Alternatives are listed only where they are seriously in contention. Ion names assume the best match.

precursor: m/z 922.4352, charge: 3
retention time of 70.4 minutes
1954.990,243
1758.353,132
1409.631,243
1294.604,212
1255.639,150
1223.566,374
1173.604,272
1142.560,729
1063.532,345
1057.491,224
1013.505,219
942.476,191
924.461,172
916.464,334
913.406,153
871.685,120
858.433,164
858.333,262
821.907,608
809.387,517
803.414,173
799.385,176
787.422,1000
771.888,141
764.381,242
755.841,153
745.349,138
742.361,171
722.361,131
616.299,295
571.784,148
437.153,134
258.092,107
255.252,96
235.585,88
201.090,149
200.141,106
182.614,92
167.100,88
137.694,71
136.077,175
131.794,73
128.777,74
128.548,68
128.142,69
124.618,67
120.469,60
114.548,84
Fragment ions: immonium Y = 136.077, internal AE = 201.090, internal C[+57.0215]FE = 437.153, b10++ = 571.784, b6 = 742.361, y13++ = 755.841, b14++ = 771.888, y7 = 787.422, y8 = 916.464, b8-H2O = 924.461, b8 = 942.476, b9 = 1013.505, y9 = 1063.532, b10 = 1142.560, y10 = 1223.566, b11 = 1255.639, y11 = 1294.604, y12 = 1409.631
Ranked matches: {"AYHEQLTVAEITN[+0.9840]AC[+57.0215]FEPANQMVK": "90%"}
Mods: deamidation on N13 and carbamidomethylation on C15 | Error: +0.0 ppm | Precursor neutral mass: 2764.284 Da | Stretches of unproven order: A1-L6, T7-V8, P18-K24

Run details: The sample was taken from Homo sapiens. Immunoprecipitation of C11orf52 in HEK293T cells to identify its interacting proteins, as part of the chromosome-centric human proteome project (uPE1 proteins). Sample conditions: strain: HEK293T; material: cells. Digested with trypsin. Instrument: Orbitrap Fusion Lumos.